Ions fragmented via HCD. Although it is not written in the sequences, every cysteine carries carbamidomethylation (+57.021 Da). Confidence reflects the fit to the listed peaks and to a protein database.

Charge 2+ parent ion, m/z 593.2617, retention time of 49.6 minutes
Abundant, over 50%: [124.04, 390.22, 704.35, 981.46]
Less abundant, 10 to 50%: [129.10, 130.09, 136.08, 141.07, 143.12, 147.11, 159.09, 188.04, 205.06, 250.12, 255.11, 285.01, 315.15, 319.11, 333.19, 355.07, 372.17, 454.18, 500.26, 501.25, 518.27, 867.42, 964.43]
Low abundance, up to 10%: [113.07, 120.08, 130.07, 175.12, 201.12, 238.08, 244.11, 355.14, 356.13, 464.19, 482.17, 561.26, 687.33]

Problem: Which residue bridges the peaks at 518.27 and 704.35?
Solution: Subtraction gives 186.08, which matches the residue mass of tryptophan (W) (186.08).

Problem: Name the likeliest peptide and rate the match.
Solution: GM(+15.99)NYWQGWK
ID confidence: 0.99

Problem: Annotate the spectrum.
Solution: 147.11 (y1+ +K), 333.19 (y2+ +W), 390.22 (y3+ +G), 518.27 (y4+ +Q), 704.35 (y5+ +W), 867.42 (y6+ +Y), 981.46 (y7+ +N), 205.06 (b2+ +GM(+15.99)), 319.11 (b3+ +N), 482.17 (b4+ +Y), 129.10 (y1-H2O+), 130.09 (y1-NH3+), 500.26 (y4-H2O+), 501.25 (y4-NH3+), 687.33 (y5-NH3+), 964.43 (y7-NH3+), 141.07 (b2-CH4SO+), 255.11 (b3-CH4SO+), 454.18 (a4+), 561.26 (parent-CH4SO++), 244.11 (internal GW), 315.15 (internal WQ), 372.17 (internal WQG), 464.19 (internal NYW), 136.08 (immonium Y), 159.09 (immonium W)

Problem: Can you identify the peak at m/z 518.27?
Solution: m/z 518.27 is identified as y4+, representing the last 4 residues (QGWK), charge 1+.

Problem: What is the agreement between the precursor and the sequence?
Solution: m/z (calc) = 593.2609; error = +1.3 ppm.

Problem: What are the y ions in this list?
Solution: y1, y2, y3, y4, y5, y6 and y7.

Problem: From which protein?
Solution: Lysozyme-like protein 1 (LYZL1, Q6UWQ5), residues 122 to 130; it is shared, with other genes numbering 1.